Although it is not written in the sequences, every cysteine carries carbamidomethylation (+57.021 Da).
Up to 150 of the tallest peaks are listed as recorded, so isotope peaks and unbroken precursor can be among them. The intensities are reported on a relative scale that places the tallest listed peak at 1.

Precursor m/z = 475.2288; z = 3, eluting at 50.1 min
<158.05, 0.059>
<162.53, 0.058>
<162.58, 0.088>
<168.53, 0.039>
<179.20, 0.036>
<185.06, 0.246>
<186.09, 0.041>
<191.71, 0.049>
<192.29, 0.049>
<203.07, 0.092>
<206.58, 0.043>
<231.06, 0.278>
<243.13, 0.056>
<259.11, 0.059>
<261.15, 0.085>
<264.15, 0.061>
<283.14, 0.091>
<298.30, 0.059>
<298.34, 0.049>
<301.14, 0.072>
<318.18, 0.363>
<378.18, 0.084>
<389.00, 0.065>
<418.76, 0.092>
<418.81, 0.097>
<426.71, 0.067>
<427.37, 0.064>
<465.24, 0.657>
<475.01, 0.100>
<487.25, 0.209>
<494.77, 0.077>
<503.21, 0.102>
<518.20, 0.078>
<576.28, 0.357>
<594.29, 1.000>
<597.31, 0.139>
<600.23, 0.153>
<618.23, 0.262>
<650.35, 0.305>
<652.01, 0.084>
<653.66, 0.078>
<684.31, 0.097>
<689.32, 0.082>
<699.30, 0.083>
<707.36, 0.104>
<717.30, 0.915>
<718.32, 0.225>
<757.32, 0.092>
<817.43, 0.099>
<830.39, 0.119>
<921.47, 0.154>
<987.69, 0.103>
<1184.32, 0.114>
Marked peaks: a2 = 203.07, b2 = 231.06, int(IE) = 243.13, y2 = 261.15, y3 = 318.18, y4 = 465.24, b5 = 503.21, y5-H2O = 576.28, y5 = 594.29, y11²⁺ = 597.31, b6-H2O = 600.23, b6 = 618.23, b7-H2O = 699.30, y6 = 707.36, b7 = 717.30, b8 = 830.39, y8 = 921.47
Proposed sequence: N[+0.9840]DSGKDVIEFGNK [confident]
Elemental formula: C60H94N16O24
Theoretical neutral mass: 1422.6627 Da
Mass error: +1.3 ppm
Matched intensity: 60%
Cleavages seen: 8 of 12
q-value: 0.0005
From protein: Prostaglandin E synthase 2 (LOC113071972, A0A6P6MXB8)
Precursor neutral mass: 1422.665 Da

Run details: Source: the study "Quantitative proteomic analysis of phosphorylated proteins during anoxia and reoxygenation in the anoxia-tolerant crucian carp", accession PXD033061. The sample derives from Carassius carassius. Sample conditions: material: brain; extract: phosphopeptides (TiO2 enrichment). The enzyme used for digestion was trypsin. Instrument of acquisition: Q Exactive.